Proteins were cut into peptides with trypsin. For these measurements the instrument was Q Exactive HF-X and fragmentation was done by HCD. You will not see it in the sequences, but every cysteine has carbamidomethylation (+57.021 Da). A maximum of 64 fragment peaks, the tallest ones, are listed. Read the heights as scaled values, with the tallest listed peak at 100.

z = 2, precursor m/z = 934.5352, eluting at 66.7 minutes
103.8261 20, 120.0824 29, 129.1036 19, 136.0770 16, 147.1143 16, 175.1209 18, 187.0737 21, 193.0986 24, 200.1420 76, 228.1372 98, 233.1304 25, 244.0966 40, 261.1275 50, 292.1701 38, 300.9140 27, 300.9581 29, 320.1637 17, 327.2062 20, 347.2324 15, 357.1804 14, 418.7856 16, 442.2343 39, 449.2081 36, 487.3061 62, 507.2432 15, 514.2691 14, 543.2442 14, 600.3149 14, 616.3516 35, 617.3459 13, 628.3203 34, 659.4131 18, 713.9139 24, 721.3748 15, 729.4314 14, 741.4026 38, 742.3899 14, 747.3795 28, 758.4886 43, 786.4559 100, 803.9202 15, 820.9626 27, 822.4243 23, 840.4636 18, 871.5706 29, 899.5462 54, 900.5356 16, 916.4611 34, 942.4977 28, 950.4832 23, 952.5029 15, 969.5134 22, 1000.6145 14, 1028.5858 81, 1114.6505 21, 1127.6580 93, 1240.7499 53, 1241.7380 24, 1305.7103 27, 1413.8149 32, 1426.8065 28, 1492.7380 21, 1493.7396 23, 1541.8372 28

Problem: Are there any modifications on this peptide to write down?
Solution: None to report.

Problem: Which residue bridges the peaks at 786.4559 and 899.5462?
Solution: The gap is 113.0903, which matches leucine or isoleucine (L/I), residue mass 113.0841.

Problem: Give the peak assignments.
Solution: 175.12 y1+, 200.14 a2+, 228.14 b2+, 327.21 b3+, 442.23 b4+, 487.31 y4+, 514.27 internal-IVDW, 616.35 y5+, 628.32 b5+, 713.91 y12++, 729.43 y6+, 741.40 b6+, 786.46 y7+, 820.96 y14++, 840.46 b7+, 899.55 y8+, 952.50 b8-NH3+, 969.51 b8+, 1028.59 y9+, 1127.66 y10+, 1240.75 y11+, 1426.81 y12+, 1541.84 y13+

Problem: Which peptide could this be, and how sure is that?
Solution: {"NIVDWLVELGIEPSKR": "99%"}